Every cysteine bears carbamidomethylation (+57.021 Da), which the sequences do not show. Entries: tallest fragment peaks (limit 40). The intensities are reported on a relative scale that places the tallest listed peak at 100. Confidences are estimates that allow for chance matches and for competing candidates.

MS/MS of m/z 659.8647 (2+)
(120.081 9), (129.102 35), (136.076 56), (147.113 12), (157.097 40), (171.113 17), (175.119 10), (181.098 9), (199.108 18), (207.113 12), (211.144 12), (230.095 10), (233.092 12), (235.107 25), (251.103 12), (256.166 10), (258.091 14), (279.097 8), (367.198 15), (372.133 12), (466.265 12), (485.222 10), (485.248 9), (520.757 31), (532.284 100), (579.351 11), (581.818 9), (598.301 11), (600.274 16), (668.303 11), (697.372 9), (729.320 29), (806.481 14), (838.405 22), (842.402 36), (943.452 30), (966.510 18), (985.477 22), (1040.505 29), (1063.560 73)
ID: GVVPCNILVGYK 99%
Modified residues: only the fixed ones
Molecular formula: C60H99N15O16S
Theoretical neutral mass: 1317.7115 Da
Mass error: +2.5 ppm
Cleavages seen: 8 of 11
Taxon: Mus musculus
Stretches of unproven order: G1-V2, N6-I7, G10-Y11
Ions assigned:
(120.081 9) ?, (129.102 35) a2+, (136.076 56) immonium Y, (147.113 12) y1+, (157.097 40) b2+, (171.113 17) ?, (175.119 10) ?, (181.098 9) ?, (199.108 18) ?, (207.113 12) ?, (211.144 12) ?, (230.095 10) internal PC-CO, (233.092 12) ?, (235.107 25) ?, (251.103 12) ?, (256.166 10) b3+, (258.091 14) internal PC, (279.097 8) ?, (367.198 15) y3+, (372.133 12) internal PCN, (466.265 12) y4+, (485.222 10) internal PCNI, (485.248 9) ?, (520.757 31) ?, (532.284 100) y9++, (579.351 11) y5+, (581.818 9) y10++, (598.301 11) internal PCNIL, (600.274 16) ?, (668.303 11) ?, (697.372 9) internal PCNILV, (729.320 29) ?, (806.481 14) y7+, (838.405 22) ?, (842.402 36) ?, (943.452 30) ?, (966.510 18) y8+, (985.477 22) ?, (1040.505 29) ?, (1063.560 73) y9+
Further peaks fit a co-eluting peptide: YDPTIEDFYR (2+), giving y1+ 175.119, b2+ 279.097, y3+ 485.248, y4+ 600.274, y5+ 729.320, y6+ 842.402, y7+ 943.452, y8+ 1040.505

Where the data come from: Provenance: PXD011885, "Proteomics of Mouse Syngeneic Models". Sample source (organism): Mus musculus. Conditions of this sample: strain: LLCsr; tumor type: lung cancer; extract: membrane-enriched fraction. Protease: trypsin. Fragmentation was carried out by HCD, with Q Exactive as the instrument.